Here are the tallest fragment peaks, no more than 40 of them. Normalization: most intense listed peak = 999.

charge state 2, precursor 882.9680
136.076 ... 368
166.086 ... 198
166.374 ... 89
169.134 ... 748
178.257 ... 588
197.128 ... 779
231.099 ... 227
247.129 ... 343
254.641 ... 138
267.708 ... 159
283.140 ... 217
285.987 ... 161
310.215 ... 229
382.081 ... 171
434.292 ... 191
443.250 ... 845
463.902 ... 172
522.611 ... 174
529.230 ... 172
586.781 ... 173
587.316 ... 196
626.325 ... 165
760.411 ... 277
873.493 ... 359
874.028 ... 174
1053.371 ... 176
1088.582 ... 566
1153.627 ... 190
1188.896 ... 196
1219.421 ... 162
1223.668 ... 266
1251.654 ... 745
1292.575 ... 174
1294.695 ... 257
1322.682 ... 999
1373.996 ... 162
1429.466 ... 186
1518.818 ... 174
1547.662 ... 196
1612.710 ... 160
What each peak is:
m/z 1322.682: b13
m/z 443.250: y4
m/z 197.128: int PV
m/z 169.134: int PV-28
m/z 1251.654: b12
m/z 1088.582: b11
m/z 136.076: Imm-Y
m/z 873.493: b8
m/z 247.129: y2
m/z 760.411: b7
m/z 1294.695: a13
m/z 310.215: int PVL
m/z 283.140: int PGQ
m/z 1518.818: b15
m/z 626.325: b12^2
First choice: ILNHPGQISAGYAPVLD
Reliability: very likely, 90%
Modified residues: none
Chemical formula: C80H125N21O24
Calculated mass: 1763.9206 Da
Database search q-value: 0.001
Order not fixed by the main ion series: I1-Q7, S9-G11, P14-V15, L16-D17

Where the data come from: The biological source of the sample is Homo sapiens. The experiment did not involve protease digestion of the sample. Fragmentation used: HCD.